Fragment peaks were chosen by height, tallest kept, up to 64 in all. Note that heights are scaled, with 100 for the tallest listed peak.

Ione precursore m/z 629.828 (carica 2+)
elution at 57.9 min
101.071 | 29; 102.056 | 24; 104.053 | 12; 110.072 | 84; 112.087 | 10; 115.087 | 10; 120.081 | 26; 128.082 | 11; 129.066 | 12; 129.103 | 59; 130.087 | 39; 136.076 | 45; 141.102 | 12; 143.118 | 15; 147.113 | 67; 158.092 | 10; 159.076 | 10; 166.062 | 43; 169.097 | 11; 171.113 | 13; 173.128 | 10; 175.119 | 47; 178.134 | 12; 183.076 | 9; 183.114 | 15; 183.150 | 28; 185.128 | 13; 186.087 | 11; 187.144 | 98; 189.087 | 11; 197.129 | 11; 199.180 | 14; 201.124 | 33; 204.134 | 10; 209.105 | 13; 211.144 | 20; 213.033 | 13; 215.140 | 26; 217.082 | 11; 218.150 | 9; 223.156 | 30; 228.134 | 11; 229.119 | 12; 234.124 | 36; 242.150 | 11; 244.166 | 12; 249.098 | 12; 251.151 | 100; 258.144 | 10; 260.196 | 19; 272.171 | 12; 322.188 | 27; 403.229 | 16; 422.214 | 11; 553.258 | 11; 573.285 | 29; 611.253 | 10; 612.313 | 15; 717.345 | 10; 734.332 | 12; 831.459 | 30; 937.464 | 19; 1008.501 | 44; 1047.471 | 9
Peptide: LHAAEDFNTLK
ID confidence: 0.99
Modifications: none; Chemical formula: C56H87N15O18; Calculated monoisotopic mass: 1257.6354 Da; Bonds covered: 5 of 10; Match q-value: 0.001; Order taken from the database: A4-T9
What each peak is: 147.11 y1 +K; 260.20 y2 +L; 937.46 y8; 1008.50 y9 +A; 573.29 y10²⁺ +H; 251.15 b2 +LH; 322.19 b3 +A; 129.10 y1-H2O; 130.09 y1-NH3; 223.16 a2; 102.06 immonium E; 110.07 immonium H; 120.08 immonium F

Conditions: Species listed for the study: Caenorhabditis elegans and Homo sapiens. Digestion protease: trypsin. Precursors were fragmented using HCD; instrument: Q Exactive HF.